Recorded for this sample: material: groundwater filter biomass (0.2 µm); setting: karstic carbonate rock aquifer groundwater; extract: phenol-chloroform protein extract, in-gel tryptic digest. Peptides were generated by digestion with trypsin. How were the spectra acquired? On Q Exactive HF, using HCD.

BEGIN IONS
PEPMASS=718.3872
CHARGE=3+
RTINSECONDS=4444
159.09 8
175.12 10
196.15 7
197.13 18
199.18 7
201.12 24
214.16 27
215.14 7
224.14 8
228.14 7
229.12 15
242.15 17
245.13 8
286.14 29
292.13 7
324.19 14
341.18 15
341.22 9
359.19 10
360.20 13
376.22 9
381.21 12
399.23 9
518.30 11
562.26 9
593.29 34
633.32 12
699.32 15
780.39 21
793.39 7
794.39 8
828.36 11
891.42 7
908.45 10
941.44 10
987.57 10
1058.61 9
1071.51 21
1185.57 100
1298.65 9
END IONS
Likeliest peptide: QLVGVSASLIPFLEHSDANR (confident, 99%)
PTMs: none
Formula: C95H153N27O30
Precursor mass error: +5.6 ppm
Matched intensity: 57%
Bonds covered: 10 of 19
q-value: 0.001
Precursor neutral mass: 2152.140 Da
Annotation: 175.12 = y1 | 201.12 = SL internal | 214.16 = a2 | 224.14 = b2-H2O | 242.15 = b2 | 245.13 = PF internal | 324.19 = b3-NH3 | 341.22 = b3 | 359.19 = SASL internal | 360.20 = y3 | 381.21 = b4-NH3 | 562.26 = y5 | 593.29 = y10²⁺ | 699.32 = y6 | 828.36 = y7 | 941.44 = y8 | 1185.57 = y10 | 1298.65 = y11